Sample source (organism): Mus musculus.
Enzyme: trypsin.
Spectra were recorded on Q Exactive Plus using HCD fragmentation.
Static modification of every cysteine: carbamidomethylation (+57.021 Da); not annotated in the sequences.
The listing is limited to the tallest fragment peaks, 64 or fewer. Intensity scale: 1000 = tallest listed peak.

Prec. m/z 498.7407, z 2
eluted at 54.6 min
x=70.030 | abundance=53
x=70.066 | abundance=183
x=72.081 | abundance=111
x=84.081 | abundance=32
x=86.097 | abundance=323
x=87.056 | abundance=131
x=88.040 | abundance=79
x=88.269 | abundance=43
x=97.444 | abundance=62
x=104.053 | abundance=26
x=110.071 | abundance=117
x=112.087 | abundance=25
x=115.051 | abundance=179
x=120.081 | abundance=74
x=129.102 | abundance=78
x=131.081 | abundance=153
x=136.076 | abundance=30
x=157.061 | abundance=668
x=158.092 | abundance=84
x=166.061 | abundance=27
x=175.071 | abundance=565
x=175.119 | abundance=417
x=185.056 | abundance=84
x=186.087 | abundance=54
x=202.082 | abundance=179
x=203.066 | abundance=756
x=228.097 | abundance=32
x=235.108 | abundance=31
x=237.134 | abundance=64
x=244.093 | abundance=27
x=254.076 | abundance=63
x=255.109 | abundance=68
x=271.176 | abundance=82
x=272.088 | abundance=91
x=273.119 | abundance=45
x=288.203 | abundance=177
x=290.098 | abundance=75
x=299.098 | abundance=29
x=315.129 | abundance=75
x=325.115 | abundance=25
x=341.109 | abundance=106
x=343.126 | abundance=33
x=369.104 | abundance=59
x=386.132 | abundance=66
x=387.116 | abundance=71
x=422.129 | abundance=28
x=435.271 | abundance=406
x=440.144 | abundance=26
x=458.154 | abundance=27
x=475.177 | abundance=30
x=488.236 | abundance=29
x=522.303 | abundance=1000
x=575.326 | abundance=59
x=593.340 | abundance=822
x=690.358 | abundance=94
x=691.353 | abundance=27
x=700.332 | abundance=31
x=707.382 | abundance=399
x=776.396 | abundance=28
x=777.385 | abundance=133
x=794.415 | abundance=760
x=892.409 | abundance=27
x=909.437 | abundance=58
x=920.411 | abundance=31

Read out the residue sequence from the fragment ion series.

The precursor appears at m/z 498.7407 with charge 2+; its neutral mass is 995.467 Da.

The y-ion series, read from the C-terminus, with a start of 19.018 (water plus a proton):
y1 175.119: +156.101 = R
y2 288.203: +113.084 = L/I
y3 435.271: +147.068 = F
y4 522.303: +87.032 = S
y5 593.340: +71.037 = A
y6 707.382: +114.042 = N
y7 794.415: +87.033 = S
y8 909.437: +115.022 = D
Step from the final y ion to the whole peptide (MH+): 87.04 = S

The b series goes from the N-terminus, and its starting value is a proton (1.007):
b2 203.066: +202.059 = a gap that may be A + M, or D + S (this step gives no order)
b3 290.098: +87.032 = S
b5 475.177: +185.079 = a gap that may be A + N, or G + Q (this step gives no order)

Matched peptide: SDSNASFLR. Calculated mass: 995.467 Da. Note that the steps do not separate L from I.

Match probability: 0.99
Fragment matches: 175.119 is y1, 288.203 is y2, 435.271 is y3, 522.303 is y4, 593.340 is y5, 707.382 is y6, 794.415 is y7, 909.437 is y8, 203.066 is b2, 290.098 is b3, 475.177 is b5, 158.092 is y1-NH3, 271.176 is y2-NH3, 575.326 is y5-H2O, 690.358 is y6-NH3, 776.396 is y7-H2O, 777.385 is y7-NH3, 892.409 is y8-NH3, 185.056 is b2-H2O, 272.088 is b3-H2O, 386.132 is b4-H2O, 387.116 is b4-NH3, 458.154 is b5-NH3, 175.071 is a2, 186.087 is internal NA, 202.082 is internal SN, 235.108 is internal SF, 255.109 is internal SNA-H2O, 273.119 is internal SNA, 86.097 is imm. L/I, 87.056 is imm. N, 88.040 is imm. D, 112.087 is imm. R-NH3, 120.081 is imm. F